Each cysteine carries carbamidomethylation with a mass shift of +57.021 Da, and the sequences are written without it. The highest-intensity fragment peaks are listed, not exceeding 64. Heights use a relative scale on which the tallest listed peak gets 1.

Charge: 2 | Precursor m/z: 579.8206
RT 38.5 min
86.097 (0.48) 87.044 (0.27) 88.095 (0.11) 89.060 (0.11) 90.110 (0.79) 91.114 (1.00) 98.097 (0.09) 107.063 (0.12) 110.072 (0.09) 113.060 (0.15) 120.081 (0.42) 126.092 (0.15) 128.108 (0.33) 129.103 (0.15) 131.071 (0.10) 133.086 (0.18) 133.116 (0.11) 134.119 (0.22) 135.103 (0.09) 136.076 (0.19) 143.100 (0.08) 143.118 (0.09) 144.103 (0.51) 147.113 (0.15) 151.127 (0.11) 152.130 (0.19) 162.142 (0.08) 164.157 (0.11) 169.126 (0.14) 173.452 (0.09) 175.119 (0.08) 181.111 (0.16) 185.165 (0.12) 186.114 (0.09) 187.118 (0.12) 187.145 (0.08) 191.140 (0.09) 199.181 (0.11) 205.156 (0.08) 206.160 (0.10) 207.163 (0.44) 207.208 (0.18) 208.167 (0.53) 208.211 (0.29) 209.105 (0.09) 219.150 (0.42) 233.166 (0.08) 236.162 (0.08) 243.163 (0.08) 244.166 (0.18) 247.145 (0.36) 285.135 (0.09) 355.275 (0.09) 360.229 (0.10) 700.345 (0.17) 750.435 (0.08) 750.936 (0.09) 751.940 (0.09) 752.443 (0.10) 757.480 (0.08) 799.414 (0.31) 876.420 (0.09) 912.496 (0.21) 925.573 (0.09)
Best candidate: VFIVEVMGHK (90%)
PTMs: none | Molecular formula: C54H87N13O13S | Theoretical neutral mass: 1157.6267 Da | Precursor mass error: -0.0 ppm | Backbone bonds with an ion: 4 of 9 | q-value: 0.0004 | Neutral mass: 1157.627 Da | Residues the ladder does not order: V1-F2, E5-H9
Assigned peaks: 86.097 is imm L/I; 110.072 is imm H; 120.081 is imm F; 129.103 is y_1-H2O; 147.113 is y_1; 219.150 is a_2; 247.145 is b_2; 360.229 is b_3; 700.345 is y_6; 799.414 is y_7; 912.496 is y_8

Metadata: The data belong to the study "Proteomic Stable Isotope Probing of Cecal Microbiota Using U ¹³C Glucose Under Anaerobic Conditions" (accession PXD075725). Conditions of this sample: organism: mouse cecal microbiota; treatment: 100% U-13C glucose labelling; medium: deoxygenated M9 medium with 0.3 g/L sodium thioglycolate; setting: anaerobic incubation. Protease used: trypsin. Fragment spectra were generated by HCD and measured on Orbitrap Fusion Lumos.